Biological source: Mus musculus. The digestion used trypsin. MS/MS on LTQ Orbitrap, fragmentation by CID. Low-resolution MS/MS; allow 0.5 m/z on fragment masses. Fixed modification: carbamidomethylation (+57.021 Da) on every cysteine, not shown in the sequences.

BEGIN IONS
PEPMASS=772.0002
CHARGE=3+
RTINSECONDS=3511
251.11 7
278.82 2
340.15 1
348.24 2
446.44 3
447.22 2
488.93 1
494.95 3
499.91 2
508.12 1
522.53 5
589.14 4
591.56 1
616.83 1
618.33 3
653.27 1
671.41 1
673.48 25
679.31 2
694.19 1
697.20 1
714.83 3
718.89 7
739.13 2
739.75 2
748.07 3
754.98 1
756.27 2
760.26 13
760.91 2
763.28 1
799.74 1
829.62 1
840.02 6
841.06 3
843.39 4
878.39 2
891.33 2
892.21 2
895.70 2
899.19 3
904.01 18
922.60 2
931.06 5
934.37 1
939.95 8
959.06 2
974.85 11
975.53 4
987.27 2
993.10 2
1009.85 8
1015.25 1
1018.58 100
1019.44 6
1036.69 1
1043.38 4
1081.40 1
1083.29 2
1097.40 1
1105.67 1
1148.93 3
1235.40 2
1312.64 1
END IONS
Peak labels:
y17²⁺ 1018.58
y5 673.48
y14²⁺ 904.01
y16²⁺ 974.85
y17-H2O²⁺ or y17-NH3²⁺ 1009.85
a2 251.11
y11²⁺ 718.89
y13²⁺ 840.02
y9²⁺ 589.14
y8-H2O 1043.38
Putative IDs:
1) DYSAAQELMEDEMKEFYSK, probability 99%
Calculated mass: 2312.9817 Da
Protein: Tudor domain-containing protein 7 (Tdrd7, Q8K1H1)
Residues: 474-492
Organism: Mus musculus
Observed mass: 2312.979 Da
Residues whose order the peaks leave open: D1-Y2, E7-L8, M9-E10, D11-K14, E15-K19